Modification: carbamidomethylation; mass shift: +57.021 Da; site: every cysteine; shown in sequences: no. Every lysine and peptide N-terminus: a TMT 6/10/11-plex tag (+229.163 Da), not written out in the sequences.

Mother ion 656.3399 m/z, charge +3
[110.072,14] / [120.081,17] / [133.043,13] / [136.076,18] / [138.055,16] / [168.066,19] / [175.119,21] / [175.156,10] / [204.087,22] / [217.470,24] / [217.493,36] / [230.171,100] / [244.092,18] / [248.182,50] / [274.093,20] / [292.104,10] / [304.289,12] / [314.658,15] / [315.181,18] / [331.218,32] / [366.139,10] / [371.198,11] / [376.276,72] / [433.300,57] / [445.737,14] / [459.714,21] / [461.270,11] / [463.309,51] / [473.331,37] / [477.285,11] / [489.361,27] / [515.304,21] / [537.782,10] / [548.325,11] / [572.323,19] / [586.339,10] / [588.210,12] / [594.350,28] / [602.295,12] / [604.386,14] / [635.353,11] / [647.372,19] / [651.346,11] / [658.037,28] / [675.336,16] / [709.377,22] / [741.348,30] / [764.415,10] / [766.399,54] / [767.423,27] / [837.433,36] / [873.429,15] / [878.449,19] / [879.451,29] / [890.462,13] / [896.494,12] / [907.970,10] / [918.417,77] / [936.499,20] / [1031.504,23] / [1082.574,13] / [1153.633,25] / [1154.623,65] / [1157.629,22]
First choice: TPSCQDIVAGDMSK (high)
Precursor error: +3.7 ppm
Matched intensity: 38%
From protein: Lymphocyte-specific protein 1 (Lsp1, A0A8I5ZYW3)
Position in protein: 399-412
Protein's organism: Rattus norvegicus
Observed mass: 1965.998 Da
Order not shown by the fragments: P2-S3, Q5-D6
Fragment assignments:
[110.072,14] "unknown" / [120.081,17] "unknown" / [133.043,13] "immonium C(cam)" / [136.076,18] "unknown" / [138.055,16] "unknown" / [168.066,19] "unknown" / [175.119,21] "unknown" / [175.156,10] "unknown" / [204.087,22] "unknown" / [217.470,24] "unknown" / [217.493,36] "unknown" / [230.171,100] "cleaved tag" / [244.092,18] "internal AGD" / [248.182,50] "unknown" / [274.093,20] "unknown" / [292.104,10] "unknown" / [304.289,12] "unknown" / [314.658,15] "unknown" / [315.181,18] "unknown" / [331.218,32] "b1" / [366.139,10] "unknown" / [371.198,11] "unknown" / [376.276,72] "y1" / [433.300,57] "unknown" / [445.737,14] "unknown" / [459.714,21] "unknown" / [461.270,11] "unknown" / [463.309,51] "y2" / [473.331,37] "unknown" / [477.285,11] "unknown" / [489.361,27] "unknown" / [515.304,21] "b3" / [537.782,10] "unknown" / [548.325,11] "unknown" / [572.323,19] "unknown" / [586.339,10] "unknown" / [588.210,12] "internal PSCQD" / [594.350,28] "y3" / [602.295,12] "unknown" / [604.386,14] "unknown" / [635.353,11] "unknown" / [647.372,19] "unknown" / [651.346,11] "unknown" / [658.037,28] "unknown" / [675.336,16] "b4" / [709.377,22] "y4" / [741.348,30] "unknown" / [764.415,10] "unknown" / [766.399,54] "y5" / [767.423,27] "unknown" / [837.433,36] "y6" / [873.429,15] "unknown" / [878.449,19] "unknown" / [879.451,29] "unknown" / [890.462,13] "unknown" / [896.494,12] "unknown" / [907.970,10] "unknown" / [918.417,77] "b6" / [936.499,20] "y7" / [1031.504,23] "b7" / [1082.574,13] "unknown" / [1153.633,25] "unknown" / [1154.623,65] "unknown" / [1157.629,22] "unknown"

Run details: The sample was taken from Rattus norvegicus. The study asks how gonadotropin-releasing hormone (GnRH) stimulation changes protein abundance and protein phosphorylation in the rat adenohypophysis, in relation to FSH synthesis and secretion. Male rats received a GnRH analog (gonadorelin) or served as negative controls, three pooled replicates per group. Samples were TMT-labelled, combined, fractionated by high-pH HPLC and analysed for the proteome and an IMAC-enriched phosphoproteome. Experimental condition: material: adenohypophysis; multiplexed conditions: negative control and GnRH (gonadorelin) treated. Protein cleavage by trypsin. How were the spectra acquired? On Q Exactive HF, using HCD.